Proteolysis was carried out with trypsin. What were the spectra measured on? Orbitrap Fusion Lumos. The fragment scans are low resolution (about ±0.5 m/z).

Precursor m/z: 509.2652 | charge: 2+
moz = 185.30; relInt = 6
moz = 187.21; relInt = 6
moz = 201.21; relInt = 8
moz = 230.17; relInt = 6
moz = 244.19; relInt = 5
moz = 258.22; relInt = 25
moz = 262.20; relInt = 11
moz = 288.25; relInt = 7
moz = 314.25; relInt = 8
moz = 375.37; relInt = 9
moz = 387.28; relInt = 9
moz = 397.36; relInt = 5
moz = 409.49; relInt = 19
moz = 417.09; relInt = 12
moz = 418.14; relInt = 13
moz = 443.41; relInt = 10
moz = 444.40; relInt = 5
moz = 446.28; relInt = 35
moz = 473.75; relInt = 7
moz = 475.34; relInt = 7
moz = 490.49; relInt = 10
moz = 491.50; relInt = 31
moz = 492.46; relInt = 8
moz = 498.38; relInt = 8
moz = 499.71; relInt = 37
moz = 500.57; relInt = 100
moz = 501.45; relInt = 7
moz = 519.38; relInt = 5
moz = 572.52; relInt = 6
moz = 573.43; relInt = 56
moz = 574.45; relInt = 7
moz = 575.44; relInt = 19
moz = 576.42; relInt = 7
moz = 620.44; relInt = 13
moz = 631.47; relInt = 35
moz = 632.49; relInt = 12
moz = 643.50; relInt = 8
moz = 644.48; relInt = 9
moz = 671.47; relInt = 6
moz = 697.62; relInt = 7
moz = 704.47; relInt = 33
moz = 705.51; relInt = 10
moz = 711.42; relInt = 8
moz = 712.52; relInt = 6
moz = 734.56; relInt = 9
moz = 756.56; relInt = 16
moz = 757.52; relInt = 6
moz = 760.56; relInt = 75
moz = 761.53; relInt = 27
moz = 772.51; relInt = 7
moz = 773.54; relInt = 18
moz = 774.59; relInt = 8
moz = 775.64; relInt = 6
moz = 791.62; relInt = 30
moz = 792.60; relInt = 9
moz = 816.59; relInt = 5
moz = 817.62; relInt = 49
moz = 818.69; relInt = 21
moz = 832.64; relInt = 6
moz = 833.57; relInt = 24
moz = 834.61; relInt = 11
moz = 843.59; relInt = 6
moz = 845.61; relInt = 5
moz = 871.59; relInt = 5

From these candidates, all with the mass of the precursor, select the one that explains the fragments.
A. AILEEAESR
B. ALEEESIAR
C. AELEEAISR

C fits best. Matched b and y fragment ions: 7 for A, 13 for B and 16 for C.

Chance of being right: 99%
Matched peaks: b2 201.21, y2-H2O 244.19, y2 262.20, y5 2+ 288.25, b3 314.25, y3 375.37, y7 2+ 409.49, b4 443.41, y4 446.28, p-H2O 2+ 500.57, b5 572.52, y5 575.44, y5 iso1 576.42, b6 643.50, y6 704.47, y6 iso1 705.51, b7 756.56, b7 iso1 757.52, y7 817.62, y7 iso1 818.69, b8 843.59